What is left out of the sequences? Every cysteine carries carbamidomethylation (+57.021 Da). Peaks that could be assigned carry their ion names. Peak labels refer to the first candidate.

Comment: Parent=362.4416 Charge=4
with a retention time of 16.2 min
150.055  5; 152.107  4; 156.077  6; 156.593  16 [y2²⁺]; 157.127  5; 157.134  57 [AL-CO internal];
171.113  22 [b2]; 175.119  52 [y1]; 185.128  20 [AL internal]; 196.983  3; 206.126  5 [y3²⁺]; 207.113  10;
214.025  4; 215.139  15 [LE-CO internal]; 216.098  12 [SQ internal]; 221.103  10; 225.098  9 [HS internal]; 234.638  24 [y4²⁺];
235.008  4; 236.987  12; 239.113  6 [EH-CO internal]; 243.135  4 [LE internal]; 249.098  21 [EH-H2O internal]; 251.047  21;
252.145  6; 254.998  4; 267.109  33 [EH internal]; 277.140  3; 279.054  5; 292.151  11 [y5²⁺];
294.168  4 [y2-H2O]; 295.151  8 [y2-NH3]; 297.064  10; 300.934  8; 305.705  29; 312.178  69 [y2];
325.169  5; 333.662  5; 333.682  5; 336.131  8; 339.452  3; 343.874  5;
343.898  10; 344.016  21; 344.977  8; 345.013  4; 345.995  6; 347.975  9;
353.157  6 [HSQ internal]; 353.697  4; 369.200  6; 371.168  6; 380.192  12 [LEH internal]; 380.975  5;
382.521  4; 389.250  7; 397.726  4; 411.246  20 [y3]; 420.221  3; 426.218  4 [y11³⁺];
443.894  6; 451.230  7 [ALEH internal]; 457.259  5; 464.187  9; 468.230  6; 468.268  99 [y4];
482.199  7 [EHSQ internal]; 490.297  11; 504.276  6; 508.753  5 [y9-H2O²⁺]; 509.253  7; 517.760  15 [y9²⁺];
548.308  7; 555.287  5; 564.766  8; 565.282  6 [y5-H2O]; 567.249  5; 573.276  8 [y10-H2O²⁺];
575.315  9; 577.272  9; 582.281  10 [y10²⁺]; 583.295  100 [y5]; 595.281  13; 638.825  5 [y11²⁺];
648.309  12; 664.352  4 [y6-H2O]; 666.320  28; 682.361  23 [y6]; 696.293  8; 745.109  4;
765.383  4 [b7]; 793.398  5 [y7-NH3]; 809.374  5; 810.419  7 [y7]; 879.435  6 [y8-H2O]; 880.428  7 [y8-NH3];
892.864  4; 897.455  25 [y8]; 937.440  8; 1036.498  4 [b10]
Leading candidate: VALEHSQVDGVHR
Confidence in the match: confident
Other possibilities: none
Calculated mass: 1445.7375 Da
Matched intensity: 63%
Backbone bonds with an ion: 11 of 12
Neutral mass: 1445.737 Da
Order not shown by the fragments: V1-A2

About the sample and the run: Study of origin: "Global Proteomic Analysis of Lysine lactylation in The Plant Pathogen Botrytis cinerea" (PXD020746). Mycelia grown in YEPD, lysed in urea buffer, TCA/acetone precipitated, trypsin digested, high-pH reverse-phase fractionated, anti-lactyllysine immunoaffinity enriched; nanoLC C18 reversed-phase, Q Exactive Orbitrap data-dependent MS/MS. The proteins had been digested by trypsin. MS/MS on Q Exactive HF, fragmentation by HCD.